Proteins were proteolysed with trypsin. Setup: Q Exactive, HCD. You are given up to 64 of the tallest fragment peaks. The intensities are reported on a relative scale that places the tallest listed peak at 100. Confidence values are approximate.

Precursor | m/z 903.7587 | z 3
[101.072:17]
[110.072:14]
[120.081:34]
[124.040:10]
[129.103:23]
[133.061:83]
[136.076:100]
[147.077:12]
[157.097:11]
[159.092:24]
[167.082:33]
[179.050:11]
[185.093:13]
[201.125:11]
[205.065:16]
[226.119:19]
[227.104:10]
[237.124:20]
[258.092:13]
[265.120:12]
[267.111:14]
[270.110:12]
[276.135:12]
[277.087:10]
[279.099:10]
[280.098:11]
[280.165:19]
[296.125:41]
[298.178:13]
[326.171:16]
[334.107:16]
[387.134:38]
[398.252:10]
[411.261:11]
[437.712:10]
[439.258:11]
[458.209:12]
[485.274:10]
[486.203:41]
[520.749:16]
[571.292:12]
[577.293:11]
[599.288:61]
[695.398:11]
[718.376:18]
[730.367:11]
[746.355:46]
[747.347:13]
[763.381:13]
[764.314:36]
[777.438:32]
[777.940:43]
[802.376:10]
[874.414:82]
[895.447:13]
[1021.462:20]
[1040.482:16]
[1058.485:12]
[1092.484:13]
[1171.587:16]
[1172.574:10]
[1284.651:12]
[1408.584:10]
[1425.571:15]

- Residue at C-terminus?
  It is asparagine (N).

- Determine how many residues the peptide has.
  24 amino acid residues.

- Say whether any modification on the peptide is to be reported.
  Yep: carbamidomethylation on C1 and oxidation on M13.

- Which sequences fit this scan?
  C[Carbamidomethyl]PEVLFQPSLIGM[Oxidation]EASGIHETTYN, secure

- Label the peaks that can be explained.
    101.072 immonium Q
  110.072 immonium H
  120.081 immonium F
  133.061 y1
  136.076 immonium Y
  157.097 int. PS-CO
  167.082 int. PS-H2O
  185.093 int. PS
  201.125 int. SL
  205.065 int. GM[Oxidation]
  226.119 int. QP
  227.104 int. PE
  237.124 int. TY-CO
  258.092 b2
  265.120 int. TY
  267.111 int. HE
  276.135 int. FQ
  277.087 int. M[Oxidation]E
  279.099 y2-NH3
  280.165 int. PSL-H2O
  296.125 y2
  298.178 int. PSL
  326.171 int. PEV
  334.107 int. GM[Oxidation]E
  387.134 b3
  411.261 int. PSLI
  439.258 int. PEVL
  458.209 a4
  486.203 b4
  571.292 a5
  599.288 b5
  746.355 b6
  764.314 y6
  874.414 b7
  1021.462 y9
  1040.482 b9-H2O
  1058.485 b9
  1092.484 y10
  1171.587 b10
  1408.584 y13-NH3

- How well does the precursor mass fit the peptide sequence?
  The theoretical m/z is 903.7560, which gives an error of +3.0 ppm.

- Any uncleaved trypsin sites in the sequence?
  Zero.

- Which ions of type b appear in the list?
  b2, b3, b4, b5, b6, b7, b9 and b10.